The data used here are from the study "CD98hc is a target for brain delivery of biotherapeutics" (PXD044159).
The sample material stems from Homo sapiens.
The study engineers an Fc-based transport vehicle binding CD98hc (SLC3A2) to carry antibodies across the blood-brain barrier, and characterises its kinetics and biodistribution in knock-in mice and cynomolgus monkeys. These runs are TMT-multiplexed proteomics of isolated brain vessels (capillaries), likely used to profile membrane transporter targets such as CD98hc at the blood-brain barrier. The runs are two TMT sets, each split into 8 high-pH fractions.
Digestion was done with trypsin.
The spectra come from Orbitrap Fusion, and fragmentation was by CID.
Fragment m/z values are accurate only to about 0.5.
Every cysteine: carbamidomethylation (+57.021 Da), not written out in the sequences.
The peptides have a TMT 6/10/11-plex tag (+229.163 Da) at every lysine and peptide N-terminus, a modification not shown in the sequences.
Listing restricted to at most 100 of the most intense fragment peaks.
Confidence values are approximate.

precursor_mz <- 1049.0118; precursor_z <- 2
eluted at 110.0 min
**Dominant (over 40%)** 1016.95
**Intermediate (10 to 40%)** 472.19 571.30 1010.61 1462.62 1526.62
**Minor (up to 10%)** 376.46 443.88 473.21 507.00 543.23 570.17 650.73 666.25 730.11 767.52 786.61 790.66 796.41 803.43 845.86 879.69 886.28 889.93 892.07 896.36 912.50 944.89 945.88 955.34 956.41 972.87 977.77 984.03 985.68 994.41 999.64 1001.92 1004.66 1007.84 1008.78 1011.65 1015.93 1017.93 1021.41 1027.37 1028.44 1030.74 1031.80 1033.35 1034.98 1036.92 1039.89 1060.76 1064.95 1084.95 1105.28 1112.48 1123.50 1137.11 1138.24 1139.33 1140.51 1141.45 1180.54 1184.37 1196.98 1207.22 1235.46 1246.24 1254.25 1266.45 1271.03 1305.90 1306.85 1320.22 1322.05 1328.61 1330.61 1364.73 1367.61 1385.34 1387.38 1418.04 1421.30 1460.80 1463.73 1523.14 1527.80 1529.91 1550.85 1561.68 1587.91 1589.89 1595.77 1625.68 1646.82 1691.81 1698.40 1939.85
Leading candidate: LEVPVEMNPEGYM(+15.99)TSR
P(correct): 0.99
Other possibilities: none found
PTMs: oxidation on M13; Molecular formula: C87[13C]4H146N21[15N]O30S2; Precursor error: -1.5 ppm; Matched intensity: 16%; Bond coverage: 6 of 15; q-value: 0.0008; From protein: Basal cell adhesion molecule (BCAM, P50895); Protein positions: 192-207; Species: Homo sapiens
Fragment annotation: 472.19 -> b2; 473.21 -> b2 13C; 543.23 -> a3; 571.30 -> b3; 767.52 -> b5; 896.36 -> b6; 1123.50 -> b8-H2O; 1141.45 -> b8; 1184.37 -> y10-NH3; 1367.61 -> b10; 1526.62 -> y13; 1527.80 -> y13 13C; 1625.68 -> y14